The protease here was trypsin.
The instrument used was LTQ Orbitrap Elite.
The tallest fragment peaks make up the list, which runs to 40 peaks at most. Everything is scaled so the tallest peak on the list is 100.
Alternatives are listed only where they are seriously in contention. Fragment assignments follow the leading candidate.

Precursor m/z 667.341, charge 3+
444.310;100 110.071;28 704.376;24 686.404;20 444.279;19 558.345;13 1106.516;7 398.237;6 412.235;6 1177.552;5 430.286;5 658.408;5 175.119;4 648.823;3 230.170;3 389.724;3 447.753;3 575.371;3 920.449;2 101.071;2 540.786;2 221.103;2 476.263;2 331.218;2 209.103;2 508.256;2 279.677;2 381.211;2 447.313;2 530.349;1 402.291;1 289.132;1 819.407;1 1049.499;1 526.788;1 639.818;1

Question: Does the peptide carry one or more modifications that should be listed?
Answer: Yes, modified as follows: a TMT 6/10/11-plex tag on the N-terminus.

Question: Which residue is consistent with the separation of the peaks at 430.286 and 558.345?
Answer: Observed difference: 128.059. Matching residue: glutamine (Q). Residue mass: 128.059.

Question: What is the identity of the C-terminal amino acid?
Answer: R (arginine).

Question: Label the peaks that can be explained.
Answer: immonium Q at 101.071 | immonium H at 110.071 | y1 at 175.119 | HA internal at 209.103 | tag ion at 230.170 | y2-NH3 at 289.132 | b1 at 331.218 | a2 at 402.291 | b5^2 at 412.235 | b2 at 430.286 | b6^2 at 447.753 | b7^2 at 476.263 | y4 at 508.256 | a3 at 530.349 | b8^2 at 540.786 | b3 at 558.345 | b10-H2O^2 at 639.818 | b10^2 at 648.823 | a4 at 658.408 | b4 at 686.404 | y6 at 704.376 | y7 at 819.407 | y8 at 920.449 | y9 at 1049.499 | y10 at 1106.516 | y11 at 1177.552

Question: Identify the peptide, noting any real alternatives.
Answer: [+229.1629]-TVQQHAGETDPVTTMR - 99%

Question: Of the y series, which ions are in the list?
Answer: y1, y4, y6, y7, y8, y9, y10 and y11.

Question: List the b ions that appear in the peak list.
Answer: b1, b2, b3, b4, b5, b6, b7, b8 and b10.